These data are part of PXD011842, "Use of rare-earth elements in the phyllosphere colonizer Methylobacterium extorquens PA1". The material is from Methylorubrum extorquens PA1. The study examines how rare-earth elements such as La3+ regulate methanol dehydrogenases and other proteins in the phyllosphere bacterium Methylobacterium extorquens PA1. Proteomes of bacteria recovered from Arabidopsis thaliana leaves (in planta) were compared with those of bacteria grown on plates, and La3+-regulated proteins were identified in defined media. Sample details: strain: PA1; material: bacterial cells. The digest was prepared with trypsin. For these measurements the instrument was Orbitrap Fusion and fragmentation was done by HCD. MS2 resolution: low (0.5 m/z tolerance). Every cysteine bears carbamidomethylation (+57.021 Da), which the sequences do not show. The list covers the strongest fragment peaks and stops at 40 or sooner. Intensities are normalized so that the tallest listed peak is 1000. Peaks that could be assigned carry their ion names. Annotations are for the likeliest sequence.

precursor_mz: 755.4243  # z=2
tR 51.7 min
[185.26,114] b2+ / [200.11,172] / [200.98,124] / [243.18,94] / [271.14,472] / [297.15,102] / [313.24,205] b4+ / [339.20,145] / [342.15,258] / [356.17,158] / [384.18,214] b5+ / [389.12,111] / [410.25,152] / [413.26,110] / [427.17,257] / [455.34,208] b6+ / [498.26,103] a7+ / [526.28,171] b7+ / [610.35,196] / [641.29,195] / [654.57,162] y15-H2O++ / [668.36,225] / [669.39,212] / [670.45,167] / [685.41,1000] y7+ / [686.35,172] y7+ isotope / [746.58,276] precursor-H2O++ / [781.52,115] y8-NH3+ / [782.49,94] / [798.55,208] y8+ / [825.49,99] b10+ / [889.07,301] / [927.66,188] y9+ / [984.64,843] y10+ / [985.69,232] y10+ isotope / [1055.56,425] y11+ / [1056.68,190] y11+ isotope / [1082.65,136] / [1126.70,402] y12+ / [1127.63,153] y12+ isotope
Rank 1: LAAGAAAGELPAGTAIR (0.99)
PTMs: none | Theoretical neutral mass: 1508.8311 Da | Mass error: +2.0 ppm | Explained intensity: 60% | Backbone bonds with an ion: 8 of 16 | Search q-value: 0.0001 | Observed mass: 1508.834 Da | Order not shown by the fragments: L1-A2, A3-G4, P11-R17